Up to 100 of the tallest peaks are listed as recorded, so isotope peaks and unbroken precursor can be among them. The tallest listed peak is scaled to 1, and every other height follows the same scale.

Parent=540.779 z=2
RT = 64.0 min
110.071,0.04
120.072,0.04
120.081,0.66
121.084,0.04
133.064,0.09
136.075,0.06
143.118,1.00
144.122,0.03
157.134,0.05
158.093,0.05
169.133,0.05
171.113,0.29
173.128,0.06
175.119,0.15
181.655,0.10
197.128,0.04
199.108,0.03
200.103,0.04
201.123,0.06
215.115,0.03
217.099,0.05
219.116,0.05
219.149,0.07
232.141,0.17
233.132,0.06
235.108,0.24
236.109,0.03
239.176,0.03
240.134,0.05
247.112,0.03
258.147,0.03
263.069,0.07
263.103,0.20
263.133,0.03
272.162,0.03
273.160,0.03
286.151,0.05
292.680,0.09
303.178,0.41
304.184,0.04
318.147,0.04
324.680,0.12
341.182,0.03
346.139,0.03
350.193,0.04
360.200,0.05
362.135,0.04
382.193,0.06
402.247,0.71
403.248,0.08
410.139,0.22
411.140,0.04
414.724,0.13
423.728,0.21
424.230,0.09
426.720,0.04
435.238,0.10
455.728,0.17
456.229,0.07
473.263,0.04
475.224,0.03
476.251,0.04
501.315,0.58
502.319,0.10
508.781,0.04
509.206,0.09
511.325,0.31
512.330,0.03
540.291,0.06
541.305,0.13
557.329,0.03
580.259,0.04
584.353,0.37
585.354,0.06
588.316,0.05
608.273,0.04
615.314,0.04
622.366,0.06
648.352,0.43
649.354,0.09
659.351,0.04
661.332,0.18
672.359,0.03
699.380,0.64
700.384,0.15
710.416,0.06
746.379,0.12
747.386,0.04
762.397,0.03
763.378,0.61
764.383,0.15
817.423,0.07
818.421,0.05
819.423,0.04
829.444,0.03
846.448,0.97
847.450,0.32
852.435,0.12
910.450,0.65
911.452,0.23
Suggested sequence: AVFDM(ox)VVAGR
Chance of being right: 0.99
PTMs: oxidation on M5 | Elemental formula: C47H77N13O14S | Monoisotopic mass: 1079.5434 Da | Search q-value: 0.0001 | Organism: Mycobacterium tuberculosis
Interpreted peaks:
120.081: F immonium
121.084: F immonium+i
143.118: a2
144.122: a2+i
158.093: y1-NH3
171.113: b2
175.119: y1
215.115: y2-NH3
219.116: internal M(ox)V-CO
232.141: y2
247.112: internal M(ox)V
263.069: internal DM(ox)
286.151: y3-NH3
292.680: y6-CH4SO^2
303.178: y3
304.184: y3+i
324.680: y6^2
350.193: y7-CH4SO^2
382.193: y7^2
402.247: y4
403.248: y4+i
410.139: internal FDM(ox)
411.140: internal FDM(ox)+i
423.728: y8-CH4SO^2
424.230: y8-CH4SO^2+i
455.728: y8^2
456.229: y8^2+i
501.315: y5
502.319: y5+i
508.781: prec-CH4SO^2
509.206: internal VFDM(ox)
584.353: y6-CH4SO
585.354: y6-CH4SO+i
615.314: b6-CH4SO
648.352: y6
649.354: y6+i
699.380: y7-CH4SO
700.384: y7-CH4SO+i
763.378: y7
764.383: y7+i
846.448: y8-CH4SO
847.450: y8-CH4SO+i
910.450: y8
911.452: y8+i
Likely also present: DFASALDQGR, charge 2, m/z 540.26; its peaks: b2 263.103, y3 360.200, y4 475.224, y6 659.351, y7 746.379, y8 817.423

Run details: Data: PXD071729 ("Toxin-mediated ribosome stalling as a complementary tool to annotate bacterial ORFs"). Organism(s): Mycobacterium tuberculosis H37Rv. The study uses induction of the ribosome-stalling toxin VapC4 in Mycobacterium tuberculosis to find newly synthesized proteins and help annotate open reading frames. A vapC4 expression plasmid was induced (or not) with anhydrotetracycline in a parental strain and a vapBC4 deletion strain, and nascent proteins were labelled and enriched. Digest: trypsin. The instrument used was Orbitrap Eclipse.